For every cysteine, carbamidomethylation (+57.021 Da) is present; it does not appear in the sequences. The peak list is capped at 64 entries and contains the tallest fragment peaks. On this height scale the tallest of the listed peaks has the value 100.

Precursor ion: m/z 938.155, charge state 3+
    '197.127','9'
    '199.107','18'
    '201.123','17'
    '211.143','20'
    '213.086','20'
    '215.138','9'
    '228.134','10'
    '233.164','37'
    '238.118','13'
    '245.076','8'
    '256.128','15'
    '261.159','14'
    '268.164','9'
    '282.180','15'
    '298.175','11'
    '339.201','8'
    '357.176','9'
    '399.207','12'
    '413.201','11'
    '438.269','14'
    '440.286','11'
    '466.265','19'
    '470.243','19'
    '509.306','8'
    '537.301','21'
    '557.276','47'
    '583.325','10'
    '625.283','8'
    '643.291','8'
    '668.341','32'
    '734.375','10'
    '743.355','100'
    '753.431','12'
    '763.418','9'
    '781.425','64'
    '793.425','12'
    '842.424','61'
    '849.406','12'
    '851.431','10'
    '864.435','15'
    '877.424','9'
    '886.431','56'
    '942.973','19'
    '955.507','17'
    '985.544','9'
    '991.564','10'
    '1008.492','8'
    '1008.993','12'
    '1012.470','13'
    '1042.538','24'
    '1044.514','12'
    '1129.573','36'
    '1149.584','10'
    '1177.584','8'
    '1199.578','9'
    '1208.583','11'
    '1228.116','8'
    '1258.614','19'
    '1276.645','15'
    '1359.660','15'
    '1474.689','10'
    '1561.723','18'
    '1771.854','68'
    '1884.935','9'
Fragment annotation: 199.107 internal PT; 201.123 internal LS; 211.143 internal LP; 233.164 a2; 238.118 internal PTG-H2O; 256.128 internal PTG; 261.159 b2; 268.164 internal GPI; 282.180 internal PIA; 298.175 internal PLS; 339.201 internal GPIA; 399.207 y3; 413.201 y7-NH3(2+); 466.265 internal PTGPI; 470.243 y4; 537.301 internal PTGPIA; 557.276 y5; 643.291 internal PLSDTE; 743.355 y6; 842.424 y7; 851.431 y24(3+); 877.424 y16-H2O(2+); 886.431 y16(2+); 942.973 y17(2+); 955.507 y8; 1008.492 y18(2+); 1008.993 y18(2+) M+1; 1042.538 y9; 1129.573 y10; 1177.584 y22(2+); 1228.116 y23(2+); 1258.614 y11; 1276.645 y24(2+); 1359.660 y12; 1474.689 y13; 1561.723 y14; 1771.854 y16; 1884.935 y17
Proposed peptide: FLPTGPIAMLPLSDTESSLVWSASHR
Probability correct: 90%
Modified residues: none | Chemical formula: C127H198N32O38S | Monoisotopic mass: 2811.4266 Da | Bonds covered: 18 of 25 | Observed mass: 2811.443 Da

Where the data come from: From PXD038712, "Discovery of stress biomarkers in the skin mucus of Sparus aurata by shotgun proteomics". Origin (species): Sparus aurata. Sample details: material: skin mucus; treatment: hypoxia. Peptides were generated by digestion with trypsin. The instrument was Q Exactive.